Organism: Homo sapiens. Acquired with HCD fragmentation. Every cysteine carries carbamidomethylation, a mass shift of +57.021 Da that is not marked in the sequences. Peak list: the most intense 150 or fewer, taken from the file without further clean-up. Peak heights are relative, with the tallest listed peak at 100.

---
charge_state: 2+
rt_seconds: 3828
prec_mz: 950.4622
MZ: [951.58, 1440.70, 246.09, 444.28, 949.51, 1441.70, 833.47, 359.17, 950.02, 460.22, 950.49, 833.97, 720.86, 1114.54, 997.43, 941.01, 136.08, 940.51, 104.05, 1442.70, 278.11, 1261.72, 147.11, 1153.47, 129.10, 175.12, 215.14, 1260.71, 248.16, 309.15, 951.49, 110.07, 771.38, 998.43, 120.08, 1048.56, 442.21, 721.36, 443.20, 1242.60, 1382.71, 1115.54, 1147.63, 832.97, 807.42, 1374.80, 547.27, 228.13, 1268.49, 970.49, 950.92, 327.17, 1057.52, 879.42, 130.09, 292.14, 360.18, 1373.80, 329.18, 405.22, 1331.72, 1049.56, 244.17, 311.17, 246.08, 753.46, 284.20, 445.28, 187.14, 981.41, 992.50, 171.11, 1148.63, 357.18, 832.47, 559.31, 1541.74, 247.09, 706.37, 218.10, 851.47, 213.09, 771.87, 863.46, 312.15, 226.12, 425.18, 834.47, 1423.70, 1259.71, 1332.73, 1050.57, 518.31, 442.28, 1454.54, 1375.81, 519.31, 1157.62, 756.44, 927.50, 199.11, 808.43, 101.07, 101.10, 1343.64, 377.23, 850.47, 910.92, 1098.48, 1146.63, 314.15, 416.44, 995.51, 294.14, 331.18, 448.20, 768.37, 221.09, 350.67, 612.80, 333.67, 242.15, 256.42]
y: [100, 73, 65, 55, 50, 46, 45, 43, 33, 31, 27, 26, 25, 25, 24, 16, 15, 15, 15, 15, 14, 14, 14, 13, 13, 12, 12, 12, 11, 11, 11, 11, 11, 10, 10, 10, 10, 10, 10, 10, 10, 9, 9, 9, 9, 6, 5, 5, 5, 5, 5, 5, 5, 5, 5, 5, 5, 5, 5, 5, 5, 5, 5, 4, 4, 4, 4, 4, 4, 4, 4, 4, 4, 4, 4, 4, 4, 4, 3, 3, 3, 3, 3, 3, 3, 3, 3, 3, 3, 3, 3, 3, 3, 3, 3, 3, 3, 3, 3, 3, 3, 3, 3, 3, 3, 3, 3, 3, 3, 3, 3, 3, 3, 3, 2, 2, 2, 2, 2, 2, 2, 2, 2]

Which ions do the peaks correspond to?
147.11 is y1 +K, 248.16 is y2 +T, 444.28 is y4 +PV, 559.31 is y5 +D, 706.37 is y6 +F, 807.42 is y7 +T, 970.49 is y8 +Y, 1057.52 is y9 +S, 1114.54 is y10 +G, 1242.60 is y11 +Q, 1343.64 is y12 +T, 1440.70 is y13 +P, 720.86 is y13 2+, 1541.74 is y14 +T, 771.38 is y14 2+, 246.09 is b2 +MN, 359.17 is b3 +L, 460.22 is b4 +T, 129.10 is y1-H2O, 130.09 is y1-NH3, 612.80 is y11-H2O 2+, 442.21 is b4-H2O, 443.20 is b4-NH3, 768.37 is b7-H2O, 218.10 is a2, 331.18 is a3, 171.11 is TP-CO internal, 187.14 is LT-CO internal, 199.11 is TP internal, 213.09 is DP internal, 215.14 is LT internal, 228.13 is NL internal, 309.15 is PTQ-H2O internal, 311.17 is NLT-H2O internal, 312.15 is DPV internal, 327.17 is PTQ internal, 329.18 is NLT internal, 101.07 is immonium Q, 104.05 is immonium M, 120.08 is immonium F, 136.08 is immonium Y, 247.09 is b2 isotope, 360.18 is b3 isotope, 445.28 is y4 isotope, 721.36 is y13 2+ isotope, 771.87 is y14 2+ isotope, 808.43 is y7 isotope, 1115.54 is y10 isotope, 1441.70 is y13 isotope, 1442.70 is y13 2nd isotope

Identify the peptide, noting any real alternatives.
MNLTPTQGSYTFDPVTK - secure, 99%

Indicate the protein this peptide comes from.
AP-3 complex subunit mu-1 (AP3M1, Q9Y2T2), residues 321 to 337.

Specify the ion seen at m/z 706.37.
mz=706.37; ion=y6; description=the last 6 residues (FDPVTK), charge 1+

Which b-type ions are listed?
b2, b3 and b4.

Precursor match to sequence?
The expected m/z is 950.4615, making the error +0.8 ppm.